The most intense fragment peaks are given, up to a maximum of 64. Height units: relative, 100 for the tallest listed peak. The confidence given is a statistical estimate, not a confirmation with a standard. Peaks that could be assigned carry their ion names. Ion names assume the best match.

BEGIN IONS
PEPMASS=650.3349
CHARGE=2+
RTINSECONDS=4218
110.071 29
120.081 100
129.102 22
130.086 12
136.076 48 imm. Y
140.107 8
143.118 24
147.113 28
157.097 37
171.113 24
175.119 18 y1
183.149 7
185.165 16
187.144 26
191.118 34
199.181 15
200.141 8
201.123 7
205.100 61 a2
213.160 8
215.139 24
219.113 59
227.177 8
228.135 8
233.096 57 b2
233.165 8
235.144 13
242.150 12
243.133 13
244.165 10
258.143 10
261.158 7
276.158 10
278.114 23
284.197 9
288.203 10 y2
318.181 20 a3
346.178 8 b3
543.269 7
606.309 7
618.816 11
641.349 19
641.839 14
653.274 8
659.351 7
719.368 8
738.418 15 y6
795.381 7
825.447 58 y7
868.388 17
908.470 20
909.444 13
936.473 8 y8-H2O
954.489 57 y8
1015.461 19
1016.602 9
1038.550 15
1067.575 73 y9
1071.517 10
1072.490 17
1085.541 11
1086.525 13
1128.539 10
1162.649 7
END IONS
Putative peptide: TMLESSSYLIR
Probability correct: 99%
Other candidates: n/a
PTMs: none; Matched intensity: 33%; Bonds covered: 6 of 10; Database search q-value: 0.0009; Observed mass: 1298.655 Da; Stretches of unproven order: T1-M2, S6-L9

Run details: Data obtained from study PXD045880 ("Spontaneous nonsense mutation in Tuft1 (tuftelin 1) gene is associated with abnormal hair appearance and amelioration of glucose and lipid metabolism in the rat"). Material from Rattus norvegicus was analysed. Recorded for this sample: strain: BXH6 recombinant inbred; material: liver; genotype: Tuft1 nonsense mutant. The digest was prepared with trypsin. Run on Orbitrap Exploris 480, fragmented with HCD.